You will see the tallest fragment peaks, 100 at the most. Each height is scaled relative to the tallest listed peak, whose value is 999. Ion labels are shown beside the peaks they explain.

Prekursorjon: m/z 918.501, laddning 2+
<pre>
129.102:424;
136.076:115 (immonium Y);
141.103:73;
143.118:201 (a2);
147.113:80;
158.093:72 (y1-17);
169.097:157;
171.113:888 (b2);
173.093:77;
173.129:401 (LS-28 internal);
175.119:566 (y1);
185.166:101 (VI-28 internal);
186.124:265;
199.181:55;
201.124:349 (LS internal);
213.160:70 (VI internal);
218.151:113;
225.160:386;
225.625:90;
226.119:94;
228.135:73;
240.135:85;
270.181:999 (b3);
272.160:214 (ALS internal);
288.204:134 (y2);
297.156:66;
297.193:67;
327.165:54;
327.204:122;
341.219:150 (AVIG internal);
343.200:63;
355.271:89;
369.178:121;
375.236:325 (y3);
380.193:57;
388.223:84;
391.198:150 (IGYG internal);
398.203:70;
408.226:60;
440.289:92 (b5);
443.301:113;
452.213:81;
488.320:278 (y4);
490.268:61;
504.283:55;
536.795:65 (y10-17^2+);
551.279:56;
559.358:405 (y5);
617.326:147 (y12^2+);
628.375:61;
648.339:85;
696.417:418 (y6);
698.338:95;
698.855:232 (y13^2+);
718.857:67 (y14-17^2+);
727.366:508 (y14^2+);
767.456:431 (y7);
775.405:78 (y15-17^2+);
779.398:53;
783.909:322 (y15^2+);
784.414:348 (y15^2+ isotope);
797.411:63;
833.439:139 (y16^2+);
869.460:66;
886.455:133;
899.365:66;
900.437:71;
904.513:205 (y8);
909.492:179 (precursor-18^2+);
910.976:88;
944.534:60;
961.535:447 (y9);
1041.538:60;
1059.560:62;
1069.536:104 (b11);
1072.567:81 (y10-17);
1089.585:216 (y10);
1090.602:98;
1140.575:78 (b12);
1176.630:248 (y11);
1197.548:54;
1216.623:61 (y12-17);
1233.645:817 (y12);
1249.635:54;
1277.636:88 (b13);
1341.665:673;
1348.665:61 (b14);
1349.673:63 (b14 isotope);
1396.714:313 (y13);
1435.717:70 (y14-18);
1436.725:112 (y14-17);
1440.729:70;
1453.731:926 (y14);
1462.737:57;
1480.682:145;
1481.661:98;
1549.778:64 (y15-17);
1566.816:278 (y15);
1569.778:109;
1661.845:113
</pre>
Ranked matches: {"VAVIGYGSQGHAHALSLR": 0.99}
PTMs: none
Calculated monoisotopic mass: 1834.9802 Da
Explained intensity: 69%
Backbone bonds with an ion: 16 of 17
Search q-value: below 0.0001
Organism: Streptomyces peucetius
Neutral mass: 1834.987 Da
Stretches of unproven order: V1-A2

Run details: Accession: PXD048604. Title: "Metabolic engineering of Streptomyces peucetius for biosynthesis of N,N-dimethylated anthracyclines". Source species: Streptomyces peucetius subsp. caesius. The peptides result from digestion with trypsin. Precursors were fragmented using HCD; instrument: Q Exactive HF.